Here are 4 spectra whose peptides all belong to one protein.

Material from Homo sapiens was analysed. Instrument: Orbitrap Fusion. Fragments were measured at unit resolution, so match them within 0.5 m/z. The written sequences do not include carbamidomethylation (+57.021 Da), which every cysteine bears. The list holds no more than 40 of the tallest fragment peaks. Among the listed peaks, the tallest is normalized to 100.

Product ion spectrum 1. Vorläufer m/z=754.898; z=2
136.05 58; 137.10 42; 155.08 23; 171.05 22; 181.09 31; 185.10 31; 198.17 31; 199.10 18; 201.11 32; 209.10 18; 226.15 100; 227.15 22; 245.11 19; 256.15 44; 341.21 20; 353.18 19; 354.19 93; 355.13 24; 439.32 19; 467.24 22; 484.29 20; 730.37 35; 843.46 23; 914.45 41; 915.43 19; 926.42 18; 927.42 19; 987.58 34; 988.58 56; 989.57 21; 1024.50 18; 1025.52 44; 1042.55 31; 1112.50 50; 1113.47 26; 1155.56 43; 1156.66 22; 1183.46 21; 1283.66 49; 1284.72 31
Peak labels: b_2 (226.15), b_3 (354.19), y_11 (1283.66), b_9 (1025.52), y_2 (256.15), y_10 (1155.56), y_8 (914.45), y_6 (730.37), y_11 iso1 (1284.72), a_2 (198.17), y_9 (1042.55), y_1 (155.08), y_7 (843.46), b_4 (467.24), y_10 iso1 (1156.66), y_4 (484.29), y_8 iso1 (915.43), a_4 (439.32), b_2-NH3 (209.10), y_9-H2O (1024.50)
Ranked matches: {"PQQIQALMDEVTK[Label:13C(6)15N(2)]": 0.99}

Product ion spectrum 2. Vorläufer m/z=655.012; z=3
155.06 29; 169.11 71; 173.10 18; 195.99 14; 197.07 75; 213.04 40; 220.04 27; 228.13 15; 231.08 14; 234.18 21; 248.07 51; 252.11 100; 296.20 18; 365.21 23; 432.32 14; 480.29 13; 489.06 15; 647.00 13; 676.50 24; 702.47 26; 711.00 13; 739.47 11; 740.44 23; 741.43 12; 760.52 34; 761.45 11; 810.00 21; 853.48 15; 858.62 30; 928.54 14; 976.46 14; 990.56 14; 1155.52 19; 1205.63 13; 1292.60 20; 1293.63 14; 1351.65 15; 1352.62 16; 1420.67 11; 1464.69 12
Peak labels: y_2 (252.11), b_2 (248.07), y_13^2 (760.52), y_15^2 (858.62), y_1 (155.06), a_2 (220.04), y_6 (740.44), y_3 (365.21), y_2-H2O (234.18), y_14^2 (810.00), y_11 (1292.60), b_3^2 (173.10), b_12-H2O (1352.62), y_7 (853.48), y_8 (990.56), y_11 iso1 (1293.63), y_10 (1205.63), y_12^2 (711.00), y_11^2 (647.00), y_4 (480.29), y_6 iso1 (741.43), y_12 (1420.67)
Ranked matches: {"SCPVVQSSQHLFLDLPK[Label:13C(6)15N(2)]": 0.99}

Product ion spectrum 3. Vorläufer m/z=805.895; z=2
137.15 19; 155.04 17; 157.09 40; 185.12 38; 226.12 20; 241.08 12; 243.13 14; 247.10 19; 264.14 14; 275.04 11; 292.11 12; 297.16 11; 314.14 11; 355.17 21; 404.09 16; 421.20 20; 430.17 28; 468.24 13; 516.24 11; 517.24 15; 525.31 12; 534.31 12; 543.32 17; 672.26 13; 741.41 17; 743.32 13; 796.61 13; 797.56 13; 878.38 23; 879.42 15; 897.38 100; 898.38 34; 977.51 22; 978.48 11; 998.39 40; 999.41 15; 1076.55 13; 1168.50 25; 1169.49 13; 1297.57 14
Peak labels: y_7 (897.38), a_2 (157.09), y_8 (998.39), b_2 (185.12), y_7 iso1 (898.38), y_3 (430.17), y_10 (1168.50), y_1-H2O (137.15), y_1 (155.04), y_4 (543.32), y_8 iso1 (999.41), y_11 (1297.57), y_5 (672.26), y_10 iso1 (1169.49), y_4-H2O (525.31), b_3 (314.14)
Ranked matches: {"ALEEGLTPQEICDK[Label:13C(6)15N(2)]": 0.99}

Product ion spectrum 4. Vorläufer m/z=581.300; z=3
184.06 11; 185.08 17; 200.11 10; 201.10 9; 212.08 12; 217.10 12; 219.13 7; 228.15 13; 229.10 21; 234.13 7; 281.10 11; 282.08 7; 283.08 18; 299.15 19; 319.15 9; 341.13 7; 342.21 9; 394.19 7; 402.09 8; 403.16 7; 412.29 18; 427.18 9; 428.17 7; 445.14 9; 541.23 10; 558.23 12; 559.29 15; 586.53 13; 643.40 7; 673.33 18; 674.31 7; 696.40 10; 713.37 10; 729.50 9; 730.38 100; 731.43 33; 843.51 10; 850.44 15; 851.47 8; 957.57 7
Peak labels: y_6 (730.38), y_6 iso1 (731.43), b_2 (229.10), y_2 (299.15), y_3 (412.29), y_5 (673.33), y_1 (185.08), y_4 (559.29), b_5 (558.23), b_2-NH3 (212.08), y_2-H2O (281.10), y_7 (843.51), b_5-NH3 or y_4-H2O (541.23), y_6-NH3 or b_13-H2O^2 (713.37), b_4-H2O (427.18), b_4 (445.14), y_5 iso1 (674.31), a_6 (643.40), y_8 (957.57), y_3-H2O (394.19)
Ranked matches: {"NNSELLNNLGNFINR[Label:13C(6)15N(4)]": 0.99}

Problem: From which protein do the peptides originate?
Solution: Methionine--tRNA ligase, cytoplasmic (MARS1, P56192).

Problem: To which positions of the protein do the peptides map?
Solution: ALEEGLTPQEICDK (322-335), SCPVVQSSQHLFLDLPK (440-456), NNSELLNNLGNFINR (642-656), PQQIQALMDEVTK (839-851).

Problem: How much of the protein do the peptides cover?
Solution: 59 of 900 residues, which is 7%.